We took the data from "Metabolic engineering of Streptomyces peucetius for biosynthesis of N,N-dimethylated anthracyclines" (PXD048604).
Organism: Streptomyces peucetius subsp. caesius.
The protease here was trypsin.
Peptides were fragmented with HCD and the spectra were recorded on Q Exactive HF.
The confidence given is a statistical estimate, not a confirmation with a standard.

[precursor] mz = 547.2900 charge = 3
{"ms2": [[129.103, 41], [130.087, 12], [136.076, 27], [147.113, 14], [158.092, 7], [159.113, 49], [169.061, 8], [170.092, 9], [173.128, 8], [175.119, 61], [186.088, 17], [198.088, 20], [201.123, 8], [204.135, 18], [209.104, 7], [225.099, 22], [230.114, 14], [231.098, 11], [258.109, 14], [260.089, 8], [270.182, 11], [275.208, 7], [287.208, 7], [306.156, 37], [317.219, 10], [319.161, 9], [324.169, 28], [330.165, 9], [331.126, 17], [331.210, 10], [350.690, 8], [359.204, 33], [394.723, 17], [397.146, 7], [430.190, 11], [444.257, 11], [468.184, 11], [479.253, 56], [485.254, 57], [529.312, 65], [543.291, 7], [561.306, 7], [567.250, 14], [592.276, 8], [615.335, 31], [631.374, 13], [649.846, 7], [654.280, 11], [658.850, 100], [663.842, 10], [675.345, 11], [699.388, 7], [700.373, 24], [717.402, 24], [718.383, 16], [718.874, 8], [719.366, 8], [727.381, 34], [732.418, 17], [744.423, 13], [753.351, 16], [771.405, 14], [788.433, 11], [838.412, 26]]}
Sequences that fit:
#1 SVHSGDAVVAPSTTRR (prob. 0.99)
Modified residues: none | Formula: C67H114N24O24 | Error: +2.7 ppm | Explained intensity: 59% | From protein: Response regulator transcription factor (OGH68_20505, A0ABY6ICB2) | Species: Streptomyces peucetius
Matched peaks:
y1-NH3+: 158.092
a2+: 159.113
y1+: 175.119
HS internal: 225.099
SGD internal: 260.089
AVV internal: 270.182
b3-H2O+: 306.156
b3+: 324.169
SGDA internal: 331.126
y6-NH3++: 350.690
y6++: 359.204
y7++: 394.723
HSGD internal: 397.146
y8++: 444.257
y14+++: 485.254
y10++: 529.312
PSTTR internal: 543.291
y12++: 615.335
y13-H2O++: 649.846
b7+: 654.280
y13++: 658.850
y6-H2O+: 699.388
y6-NH3+: 700.373
y6+: 717.402
y14++: 727.381
b8+: 753.351
y7-NH3+: 771.405
y7+: 788.433